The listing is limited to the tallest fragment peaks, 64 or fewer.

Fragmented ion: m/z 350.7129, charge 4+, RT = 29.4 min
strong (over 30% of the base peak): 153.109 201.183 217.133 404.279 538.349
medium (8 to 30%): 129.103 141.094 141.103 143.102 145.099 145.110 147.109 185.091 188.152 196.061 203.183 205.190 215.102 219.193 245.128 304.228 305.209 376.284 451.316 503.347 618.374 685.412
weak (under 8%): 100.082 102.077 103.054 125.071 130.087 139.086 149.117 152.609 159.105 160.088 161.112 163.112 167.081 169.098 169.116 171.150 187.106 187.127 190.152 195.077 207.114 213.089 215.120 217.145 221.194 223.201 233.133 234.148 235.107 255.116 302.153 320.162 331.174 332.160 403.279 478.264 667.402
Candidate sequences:
- [iTRAQ8plex]-VVDPFSK[iTRAQ8plex] (0.99)
Modified residues: an iTRAQ 8-plex tag on the N-terminus and an iTRAQ 8-plex tag on K7
Molecular formula: C51[13C]14H106N14[15N]2O17
Calculated mass: 1398.8332 Da
Error: -7.6 ppm
Share of listed intensity explained: 33%
Backbone bonds with an ion: 6 of 6
Order taken from the database: none
Marked peaks:
305.209 → tag ion
332.160 → int. PFS
376.284 → a1+
404.279 → b1+
451.316 → y1+
503.347 → b2+
538.349 → y2+
618.374 → b3+
667.402 → y3-H2O+
685.412 → y3+

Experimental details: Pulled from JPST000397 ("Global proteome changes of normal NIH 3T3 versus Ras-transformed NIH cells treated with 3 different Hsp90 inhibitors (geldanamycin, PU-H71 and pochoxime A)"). Source organism: Mus musculus. Experimental condition: material: cultured fibroblast cells; time: 24 h treatment; medium: DMEM with 10% fetal bovine serum; mixed in run: normal NIH-3T3 and Ras-transformed NIH-3T3 cells treated with vehicle (DMSO), geldanamycin, PU-H71 or pochoxime A. Digested with trypsin. The measurements were made on TripleTOF 5600.